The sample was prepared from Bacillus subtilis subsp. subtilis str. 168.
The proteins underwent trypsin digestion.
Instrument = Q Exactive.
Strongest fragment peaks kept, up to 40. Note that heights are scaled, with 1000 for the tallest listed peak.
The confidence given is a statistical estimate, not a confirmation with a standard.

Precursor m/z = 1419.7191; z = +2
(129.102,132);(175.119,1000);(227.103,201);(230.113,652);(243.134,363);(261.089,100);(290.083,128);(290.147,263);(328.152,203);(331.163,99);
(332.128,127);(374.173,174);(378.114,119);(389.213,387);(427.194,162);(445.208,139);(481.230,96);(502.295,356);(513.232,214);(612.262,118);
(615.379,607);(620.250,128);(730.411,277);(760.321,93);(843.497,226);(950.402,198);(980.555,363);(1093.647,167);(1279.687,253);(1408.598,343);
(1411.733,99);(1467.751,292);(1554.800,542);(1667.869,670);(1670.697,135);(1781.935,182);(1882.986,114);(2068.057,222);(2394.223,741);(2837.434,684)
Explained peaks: 175.119 (y_1) | 290.147 (y_2) | 389.213 (y_3) | 502.295 (y_4) | 615.379 (y_5) | 730.411 (y_6) | 843.497 (y_7) | 980.555 (y_8) | 1093.647 (y_9) | 1279.687 (y_11) | 1467.751 (y_13) | 1554.800 (y_14) | 1667.869 (y_15) | 2394.223 (y_22) | 230.113 (b_2) | 331.163 (b_3) | 445.208 (b_4) | 427.194 (b_4-18) | 227.103 (internal PE) | 243.134 (internal EL) | 328.152 (internal PET) | 513.232 (internal PETGQ)
Ranking:
#1 TQTNPETGQTIISGMGELHLDIIVDR (prob. 99%)
Mods: none | Theoretical neutral mass: 2837.4229 Da | Precursor mass error: +0.3 ppm | Bond coverage: 16 of 25 | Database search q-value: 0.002 | Organism: Bacillus subtilis | Residues whose order the peaks leave open: T1-Q2, P5-I11, G14-M15, G16-E17